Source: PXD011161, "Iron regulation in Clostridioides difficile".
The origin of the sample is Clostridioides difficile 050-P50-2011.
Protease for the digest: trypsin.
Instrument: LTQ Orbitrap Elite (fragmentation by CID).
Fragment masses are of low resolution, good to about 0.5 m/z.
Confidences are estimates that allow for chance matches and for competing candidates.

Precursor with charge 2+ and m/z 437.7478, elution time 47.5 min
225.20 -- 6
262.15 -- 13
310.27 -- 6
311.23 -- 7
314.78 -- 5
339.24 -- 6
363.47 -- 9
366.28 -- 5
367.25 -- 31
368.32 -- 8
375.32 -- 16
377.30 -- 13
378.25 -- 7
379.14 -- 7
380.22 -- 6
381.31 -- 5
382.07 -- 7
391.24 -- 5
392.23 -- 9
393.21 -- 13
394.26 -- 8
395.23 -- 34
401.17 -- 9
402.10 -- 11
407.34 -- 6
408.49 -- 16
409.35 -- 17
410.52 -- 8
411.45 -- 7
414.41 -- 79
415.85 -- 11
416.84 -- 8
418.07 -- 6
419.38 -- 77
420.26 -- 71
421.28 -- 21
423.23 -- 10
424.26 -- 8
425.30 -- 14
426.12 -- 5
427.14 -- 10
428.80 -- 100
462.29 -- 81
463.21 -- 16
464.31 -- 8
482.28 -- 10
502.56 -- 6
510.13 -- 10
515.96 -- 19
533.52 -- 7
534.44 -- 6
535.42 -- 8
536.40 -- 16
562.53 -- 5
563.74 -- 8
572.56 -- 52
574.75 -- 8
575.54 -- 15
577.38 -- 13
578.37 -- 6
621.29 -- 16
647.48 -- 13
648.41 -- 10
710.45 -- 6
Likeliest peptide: EGLLSIDK, probability 99%
Mods: none; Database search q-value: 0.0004; Observed mass: 873.481 Da; Stretches of unproven order: E1-L3, D7-K8
Peak labels: 428.80 precursor-H2O++, 462.29 y4, 395.23 b4-H2O, 375.32 y3, 463.21 y4 isotope, 575.54 y5, 262.15 y2, 482.28 b5-H2O, 710.45 b7-H2O